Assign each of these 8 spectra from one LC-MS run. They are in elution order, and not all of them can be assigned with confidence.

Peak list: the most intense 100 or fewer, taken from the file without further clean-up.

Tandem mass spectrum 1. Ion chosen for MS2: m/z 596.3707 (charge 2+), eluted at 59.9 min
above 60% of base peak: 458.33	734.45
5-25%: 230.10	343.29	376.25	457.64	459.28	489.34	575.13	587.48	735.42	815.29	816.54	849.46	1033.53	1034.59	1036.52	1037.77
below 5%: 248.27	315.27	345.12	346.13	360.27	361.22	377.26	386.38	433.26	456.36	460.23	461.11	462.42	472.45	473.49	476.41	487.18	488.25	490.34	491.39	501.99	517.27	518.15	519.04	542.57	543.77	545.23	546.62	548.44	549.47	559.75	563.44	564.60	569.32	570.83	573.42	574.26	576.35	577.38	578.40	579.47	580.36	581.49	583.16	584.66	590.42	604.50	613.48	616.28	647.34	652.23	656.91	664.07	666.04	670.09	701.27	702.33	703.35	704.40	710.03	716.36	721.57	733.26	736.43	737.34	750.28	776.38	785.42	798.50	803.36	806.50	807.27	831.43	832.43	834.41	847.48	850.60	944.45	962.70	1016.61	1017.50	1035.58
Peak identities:
376.25 y1
489.34 y2
576.35 y3
647.34 y4
734.45 y5
849.46 y6
343.29 b1
458.33 b2
545.23 b3
703.35 b5
816.54 b6
315.27 a1
587.48 precursor-H2O^2+
377.26 y1 M+1
459.28 b2 M+1
577.38 y3 M+1
704.40 b5 M+1
735.42 y5 M+1
850.60 y6 M+1
Best hit: (tmt)-LN(deam)SASLK(tmt)
Posterior probability: 0.99
Could also be: none

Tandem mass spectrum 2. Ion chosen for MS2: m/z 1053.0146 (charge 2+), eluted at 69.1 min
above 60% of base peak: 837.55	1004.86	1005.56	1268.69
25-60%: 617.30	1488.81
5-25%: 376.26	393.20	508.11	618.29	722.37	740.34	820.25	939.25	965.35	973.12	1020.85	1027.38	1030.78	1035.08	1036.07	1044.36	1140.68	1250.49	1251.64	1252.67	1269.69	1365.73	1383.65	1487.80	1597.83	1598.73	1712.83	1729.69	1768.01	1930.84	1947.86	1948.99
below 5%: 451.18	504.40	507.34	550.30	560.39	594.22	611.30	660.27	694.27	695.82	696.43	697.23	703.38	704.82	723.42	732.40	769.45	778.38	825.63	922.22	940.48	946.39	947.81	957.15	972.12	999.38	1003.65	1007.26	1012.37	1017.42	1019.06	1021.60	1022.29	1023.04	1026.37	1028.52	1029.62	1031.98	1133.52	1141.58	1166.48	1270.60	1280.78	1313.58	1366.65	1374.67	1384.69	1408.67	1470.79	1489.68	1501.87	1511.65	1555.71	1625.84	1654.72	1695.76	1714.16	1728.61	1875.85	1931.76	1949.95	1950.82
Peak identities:
451.18 y3
550.30 y4
825.63 y6
1140.68 y9
1268.69 y10
1383.65 y11
1511.65 y12
1712.83 y14
393.20 b1
507.34 b2
722.37 b4
837.55 b5
965.35 b6
1166.48 b8
1408.67 b10
1555.71 b11
1654.72 b12
1768.01 b13
1930.84 b14
1251.64 y10-NH3
1365.73 y11-H2O
1695.76 y14-NH3
1044.36 precursor-H2O^2+
723.42 b4 M+1
1141.58 y9 M+1
1269.69 y10 M+1
1384.69 y11 M+1
1931.76 b14 M+1
Best hit: (tmt)-YNSQN(deam)QSNNQFVLYR
Posterior probability: 0.99
Could also be: none

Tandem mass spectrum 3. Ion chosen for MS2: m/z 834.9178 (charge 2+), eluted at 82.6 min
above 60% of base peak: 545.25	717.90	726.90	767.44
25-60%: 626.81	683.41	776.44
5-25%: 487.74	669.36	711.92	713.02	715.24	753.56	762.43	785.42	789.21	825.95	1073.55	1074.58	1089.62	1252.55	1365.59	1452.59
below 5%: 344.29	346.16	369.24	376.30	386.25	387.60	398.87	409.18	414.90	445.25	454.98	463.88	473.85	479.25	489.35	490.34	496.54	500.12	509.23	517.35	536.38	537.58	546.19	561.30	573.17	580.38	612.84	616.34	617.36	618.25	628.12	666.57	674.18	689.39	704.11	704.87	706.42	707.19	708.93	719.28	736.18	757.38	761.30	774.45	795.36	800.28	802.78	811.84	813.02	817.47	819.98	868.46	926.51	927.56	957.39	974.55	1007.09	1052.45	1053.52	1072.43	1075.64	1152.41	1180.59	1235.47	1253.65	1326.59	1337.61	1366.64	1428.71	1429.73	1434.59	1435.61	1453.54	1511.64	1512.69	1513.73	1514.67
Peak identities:
386.25 b1
517.35 b2
974.55 b6
487.74 b6^2+
1089.62 b7
545.25 b7^2+
1252.55 b8
626.81 b8^2+
1365.59 b9
683.41 b9^2+
1452.59 b10
726.90 b10^2+
776.44 b11^2+
500.12 b2-NH3
757.38 b4-NH3
1072.43 b7-NH3
1434.59 b10-H2O
489.35 a2
817.47 a5
825.95 precursor-H2O^2+
1253.65 b8 M+1
1366.64 b9 M+1
1453.54 b10 M+1
Best hit: (tmt)-RMPC(cam)AEDYLSVV
Posterior probability: 0.99
Could also be: none

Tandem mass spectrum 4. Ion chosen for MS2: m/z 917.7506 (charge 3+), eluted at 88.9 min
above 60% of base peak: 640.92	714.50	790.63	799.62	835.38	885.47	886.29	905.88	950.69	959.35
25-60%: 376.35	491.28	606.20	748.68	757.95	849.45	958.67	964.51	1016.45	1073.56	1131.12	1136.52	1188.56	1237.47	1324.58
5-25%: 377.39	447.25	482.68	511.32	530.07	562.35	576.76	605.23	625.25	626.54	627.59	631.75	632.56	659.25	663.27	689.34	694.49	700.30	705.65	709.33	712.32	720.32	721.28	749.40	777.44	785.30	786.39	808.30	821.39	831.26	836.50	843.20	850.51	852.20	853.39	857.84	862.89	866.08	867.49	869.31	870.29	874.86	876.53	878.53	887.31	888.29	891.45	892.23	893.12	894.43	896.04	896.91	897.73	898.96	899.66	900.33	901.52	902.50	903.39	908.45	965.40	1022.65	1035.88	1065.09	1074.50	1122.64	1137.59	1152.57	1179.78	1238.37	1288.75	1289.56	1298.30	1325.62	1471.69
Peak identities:
376.35 y1
491.28 y2
605.23 y3
720.32 y4
835.38 y5
1136.52 y7
1237.47 y8
1324.58 y9
663.27 y9^2+
1471.69 y10
866.08 y12^2+
894.43 y13^2+
712.32 b4
849.45 b5
964.51 b6
511.32 b7^2+
1152.57 b8
576.76 b8^2+
640.92 b9^2+
714.50 b10^2+
757.95 b11^2+
808.30 b12^2+
959.35 b14^2+
1016.45 b15^2+
1131.12 b17^2+
1065.09 b16-H2O^2+
377.39 y1 M+1
836.50 y5 M+1
850.51 b5 M+1
965.40 b6 M+1
1137.59 y7 M+1
1238.37 y8 M+1
1325.62 y9 M+1
Best hit: (tmt)-FFTSHN(deam)GMQFSTWDN(deam)DNDK(tmt)
Posterior probability: 0.55
Could also be: (tmt)-FFTSHN(deam)GMQFSTWDNDN(deam)DK(tmt) [0.45]

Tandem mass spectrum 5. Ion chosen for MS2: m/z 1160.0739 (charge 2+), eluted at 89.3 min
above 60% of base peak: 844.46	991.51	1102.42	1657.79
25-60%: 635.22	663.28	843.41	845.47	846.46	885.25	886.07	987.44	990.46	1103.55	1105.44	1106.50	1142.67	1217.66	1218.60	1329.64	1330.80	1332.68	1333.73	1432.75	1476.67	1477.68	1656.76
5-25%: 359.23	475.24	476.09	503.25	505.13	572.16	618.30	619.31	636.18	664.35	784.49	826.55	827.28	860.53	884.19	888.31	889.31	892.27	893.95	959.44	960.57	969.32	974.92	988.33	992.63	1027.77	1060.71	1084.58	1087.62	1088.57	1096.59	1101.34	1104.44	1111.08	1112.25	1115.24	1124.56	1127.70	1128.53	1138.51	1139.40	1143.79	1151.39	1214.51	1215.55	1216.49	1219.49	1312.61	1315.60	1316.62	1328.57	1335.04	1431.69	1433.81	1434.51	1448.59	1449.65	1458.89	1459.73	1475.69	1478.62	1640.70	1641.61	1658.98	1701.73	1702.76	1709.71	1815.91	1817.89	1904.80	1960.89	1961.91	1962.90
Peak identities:
505.13 y4
618.30 y5
843.41 y7
990.46 y8
1217.66 y10
1332.68 y11
1431.69 y12
1656.76 y14
1960.89 y17
359.23 b1
503.25 b3
663.28 b4
888.31 b6
987.44 b7
1102.42 b8
1215.55 b9
1329.64 b10
1476.67 b11
1701.73 b13
1087.62 y9-NH3
1315.60 y11-NH3
969.32 b7-H2O
1084.58 b8-H2O
1312.61 b10-NH3
1459.73 b11-NH3
475.24 a3
959.44 a7
619.31 y5 M+1
664.35 b4 M+1
988.33 b7 M+1
1103.55 b8 M+1
1216.49 b9 M+1
1330.80 b10 M+1
1477.68 b11 M+1
Best hit: (tmt)-EGSC(cam)PQVN(deam)INFPQLGLC(cam)R
Posterior probability: 0.50
Could also be: (tmt)-EGSC(cam)PQVNIN(deam)FPQLGLC(cam)R [0.45]

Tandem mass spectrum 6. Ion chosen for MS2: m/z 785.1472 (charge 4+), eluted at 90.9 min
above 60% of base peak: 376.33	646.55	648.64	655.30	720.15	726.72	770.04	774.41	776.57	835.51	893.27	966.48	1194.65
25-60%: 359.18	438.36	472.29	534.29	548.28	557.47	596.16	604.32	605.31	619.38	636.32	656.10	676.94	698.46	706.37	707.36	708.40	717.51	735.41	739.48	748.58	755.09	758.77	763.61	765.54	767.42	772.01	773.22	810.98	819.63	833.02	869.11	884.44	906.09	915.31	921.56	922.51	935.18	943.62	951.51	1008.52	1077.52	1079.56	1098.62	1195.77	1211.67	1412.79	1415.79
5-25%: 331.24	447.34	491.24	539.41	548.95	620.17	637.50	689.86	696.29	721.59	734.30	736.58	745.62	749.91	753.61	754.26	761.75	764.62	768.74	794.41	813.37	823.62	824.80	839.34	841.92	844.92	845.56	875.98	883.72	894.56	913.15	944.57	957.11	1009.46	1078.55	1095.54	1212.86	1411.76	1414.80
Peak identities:
376.33 y1
534.29 y3
605.31 y4
748.58 y13^2+
841.92 y15^2+
915.31 y16^2+
636.32 b3
707.36 b4
794.41 b5
893.27 b6
1008.52 b7
1095.54 b8
619.38 b3-NH3
913.15 b15-H2O^2+
1009.46 b7 M+1
Best hit: (tmt)-NYEASVDSLTFSVVTGPAPSQEAGTK(tmt) + an aluminium ion in place of three protons (+23.958 Da) (site open)
Posterior probability: 0.90
Could also be: none

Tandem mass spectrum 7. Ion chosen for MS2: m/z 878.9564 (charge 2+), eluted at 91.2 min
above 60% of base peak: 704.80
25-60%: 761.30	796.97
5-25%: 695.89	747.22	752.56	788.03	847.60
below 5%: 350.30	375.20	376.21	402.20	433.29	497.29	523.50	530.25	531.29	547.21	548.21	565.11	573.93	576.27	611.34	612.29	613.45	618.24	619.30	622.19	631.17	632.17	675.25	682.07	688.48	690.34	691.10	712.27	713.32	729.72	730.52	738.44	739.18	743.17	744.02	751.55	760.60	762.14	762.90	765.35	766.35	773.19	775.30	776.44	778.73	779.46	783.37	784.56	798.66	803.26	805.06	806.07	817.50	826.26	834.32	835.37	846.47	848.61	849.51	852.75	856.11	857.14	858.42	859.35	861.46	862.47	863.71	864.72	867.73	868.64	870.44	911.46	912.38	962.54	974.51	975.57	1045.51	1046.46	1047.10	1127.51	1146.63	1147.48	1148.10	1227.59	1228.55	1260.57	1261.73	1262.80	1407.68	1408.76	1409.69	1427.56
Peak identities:
783.37 y7
530.25 b3
846.47 b7
974.51 b8
1045.51 b9
1146.63 b10
1408.76 y14-H2O
531.29 b3 M+1
784.56 y7 M+1
1046.46 b9 M+1
1409.69 y14-H2O M+1
Best hit: (tmt)-TAQTGSAQATNFIAF
Posterior probability: 0.90
Could also be: none

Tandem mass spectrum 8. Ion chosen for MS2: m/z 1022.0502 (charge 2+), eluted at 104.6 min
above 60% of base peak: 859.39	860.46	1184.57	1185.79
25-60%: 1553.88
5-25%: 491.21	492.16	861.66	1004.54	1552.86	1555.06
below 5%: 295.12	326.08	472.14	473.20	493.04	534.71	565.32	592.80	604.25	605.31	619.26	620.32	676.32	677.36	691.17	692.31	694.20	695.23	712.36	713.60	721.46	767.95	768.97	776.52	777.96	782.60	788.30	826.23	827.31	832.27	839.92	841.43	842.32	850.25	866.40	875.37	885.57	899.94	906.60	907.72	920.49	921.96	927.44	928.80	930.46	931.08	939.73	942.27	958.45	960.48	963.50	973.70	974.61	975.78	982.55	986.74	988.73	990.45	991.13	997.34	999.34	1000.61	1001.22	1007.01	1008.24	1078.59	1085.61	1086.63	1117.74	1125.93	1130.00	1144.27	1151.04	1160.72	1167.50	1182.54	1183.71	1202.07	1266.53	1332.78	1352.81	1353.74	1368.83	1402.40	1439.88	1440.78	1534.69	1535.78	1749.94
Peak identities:
491.21 y4
604.25 y5
859.39 y8
958.45 y9
1184.57 b11
1352.81 b13
1439.88 b14
1552.86 b15
842.32 y8-NH3
694.20 b6-H2O
1167.50 b11-NH3
492.16 y4 M+1
605.31 y5 M+1
695.23 b6-H2O M+1
Best hit: (tmt)-ASGPGLNTTGVPASLPVEF
Posterior probability: 0.99
Could also be: none

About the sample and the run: The sample was obtained from Homo sapiens. Conditions of this sample: material: bronchoalveolar lavage fluid supernatant; mixed groups: active TB pretreatment and end of treatment in one TMT set; extract: albumin and IgG depleted, C18 StageTip fractionated peptides; fraction: fraction 5. The enzyme used for digestion was trypsin. The mass spectrometer used was Orbitrap Fusion Lumos, with CID as the fragmentation method. Fragment m/z values are accurate only to about 0.5.